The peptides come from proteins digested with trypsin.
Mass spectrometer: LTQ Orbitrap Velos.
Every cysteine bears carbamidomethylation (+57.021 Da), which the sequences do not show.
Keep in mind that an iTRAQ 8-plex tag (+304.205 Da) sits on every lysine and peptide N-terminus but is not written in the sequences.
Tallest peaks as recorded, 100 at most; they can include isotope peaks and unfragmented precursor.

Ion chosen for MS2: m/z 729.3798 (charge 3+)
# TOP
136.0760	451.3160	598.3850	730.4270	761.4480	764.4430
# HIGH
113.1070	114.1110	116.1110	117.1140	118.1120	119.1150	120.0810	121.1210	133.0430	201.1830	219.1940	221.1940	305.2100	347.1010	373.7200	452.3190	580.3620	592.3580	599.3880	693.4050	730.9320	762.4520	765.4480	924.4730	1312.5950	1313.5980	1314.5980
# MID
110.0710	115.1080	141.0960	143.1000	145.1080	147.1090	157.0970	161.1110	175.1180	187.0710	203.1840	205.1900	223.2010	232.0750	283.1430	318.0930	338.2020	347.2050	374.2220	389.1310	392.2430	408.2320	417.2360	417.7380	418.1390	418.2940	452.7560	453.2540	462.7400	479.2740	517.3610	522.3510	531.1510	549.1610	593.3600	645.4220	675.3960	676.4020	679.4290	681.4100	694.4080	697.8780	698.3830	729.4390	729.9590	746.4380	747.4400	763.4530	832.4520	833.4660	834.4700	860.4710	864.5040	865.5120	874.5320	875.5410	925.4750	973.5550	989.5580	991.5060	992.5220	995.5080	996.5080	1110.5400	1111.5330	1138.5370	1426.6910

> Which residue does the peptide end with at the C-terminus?
K (lysine).

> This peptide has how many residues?
Peptide length = 14 residues.

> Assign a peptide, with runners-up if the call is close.
SSLTACADSDLYFK
Estimated confidence: almost certain
Other possibilities: none in contention

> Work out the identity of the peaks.
113.1070 reporter
114.1110 reporter
115.1080 reporter
116.1110 reporter
117.1140 reporter
118.1120 reporter
119.1150 reporter
121.1210 reporter
133.0430 imm(C(cam))
136.0760 imm(Y)
187.0710 internal AD
232.0750 internal AC
305.2100 cleaved tag
318.0930 internal DSD
347.1010 internal CAD
389.1310 internal ADSD
392.2430 b1
418.1390 internal ACAD
451.3160 y1
452.3190 y1 M+1
479.2740 b2
592.3580 b3
593.3600 b3 M+1
598.3850 y2
599.3880 y2 M+1
675.3960 b4-H2O
676.4020 b4-H2O M+1
693.4050 b4
694.4080 b4 M+1
746.4380 b5-H2O
747.4400 b5-H2O M+1
761.4480 y3
762.4520 y3 M+1
763.4530 y3 M+2
764.4430 b5
765.4480 b5 M+1
874.5320 y4
875.5410 y4 M+1
924.4730 b6
925.4750 b6 M+1
989.5580 y5
995.5080 b7
996.5080 b7 M+1
1110.5400 b8
1312.5950 b10
1313.5980 b10 M+1
1314.5980 b10 M+2